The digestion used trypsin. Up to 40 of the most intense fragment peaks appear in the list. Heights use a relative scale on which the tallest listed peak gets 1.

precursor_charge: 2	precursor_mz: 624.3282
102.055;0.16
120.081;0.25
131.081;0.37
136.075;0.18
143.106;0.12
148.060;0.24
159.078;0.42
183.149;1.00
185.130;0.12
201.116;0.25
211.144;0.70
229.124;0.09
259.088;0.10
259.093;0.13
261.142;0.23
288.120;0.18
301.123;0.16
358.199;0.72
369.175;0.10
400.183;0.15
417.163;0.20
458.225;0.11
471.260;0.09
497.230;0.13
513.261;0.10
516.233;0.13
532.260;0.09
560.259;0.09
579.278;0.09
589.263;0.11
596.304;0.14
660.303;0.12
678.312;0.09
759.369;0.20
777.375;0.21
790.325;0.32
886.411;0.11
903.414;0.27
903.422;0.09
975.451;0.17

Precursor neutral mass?
By the relation M = (m/z − 1.00728) × 2, M is 1246.642 Da.

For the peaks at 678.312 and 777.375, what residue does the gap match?
That is a gap of 99.063, so it matches valine (V) (residue mass 99.068).

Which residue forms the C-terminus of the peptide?
E (glutamate).

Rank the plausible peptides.
YTLNDAVIPIE - very strong

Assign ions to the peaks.
m/z 148.060: y1
m/z 261.142: y2
m/z 358.199: y3
m/z 678.312: b6
m/z 777.375: b7
m/z 589.263: b5-18
m/z 660.303: b6-18
m/z 759.369: b7-18
m/z 400.183: internal-NDAV
m/z 102.055: E immonium
m/z 136.075: Y immonium

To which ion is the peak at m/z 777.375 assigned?
The signal at m/z 777.375 is annotated b7: the first 7 residues (YTLNDAV), charge 1+.

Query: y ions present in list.
y1, y2 and y3.